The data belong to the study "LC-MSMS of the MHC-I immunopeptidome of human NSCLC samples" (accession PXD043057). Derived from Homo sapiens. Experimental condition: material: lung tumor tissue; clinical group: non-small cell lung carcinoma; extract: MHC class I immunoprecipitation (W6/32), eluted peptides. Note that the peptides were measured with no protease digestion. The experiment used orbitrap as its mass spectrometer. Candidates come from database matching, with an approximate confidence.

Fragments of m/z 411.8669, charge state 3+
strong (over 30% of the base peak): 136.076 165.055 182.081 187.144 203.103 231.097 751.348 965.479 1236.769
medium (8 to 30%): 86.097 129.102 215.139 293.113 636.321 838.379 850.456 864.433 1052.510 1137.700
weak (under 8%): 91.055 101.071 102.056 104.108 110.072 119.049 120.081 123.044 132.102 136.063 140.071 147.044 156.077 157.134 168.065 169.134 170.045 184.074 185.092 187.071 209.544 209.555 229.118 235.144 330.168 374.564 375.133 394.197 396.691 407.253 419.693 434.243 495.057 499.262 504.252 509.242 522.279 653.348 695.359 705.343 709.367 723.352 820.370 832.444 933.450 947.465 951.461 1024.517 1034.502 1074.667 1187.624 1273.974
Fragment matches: 182.081: y1 +Y | 215.139: b2 +TL | 330.168: b3 +D | 850.456: b7 | 965.479: b8 +D | 1052.510: b9 +S | 832.444: b7-H2O | 947.465: b8-H2O | 1034.502: b9-H2O | 187.144: a2 | 1024.517: a9 | 229.118: int(LD) | 407.253: int(HRL) | 499.262: int(RLND) | 522.279: int(LDHR) | 86.097: imm. L/I | 110.072: imm. H | 136.076: imm. Y
Candidate: TLDHRLNDSY (99%)
Mods: none
Precursor mass error: +0.2 ppm
Bonds covered: 5 of 9
Precursor neutral mass: 1232.579 Da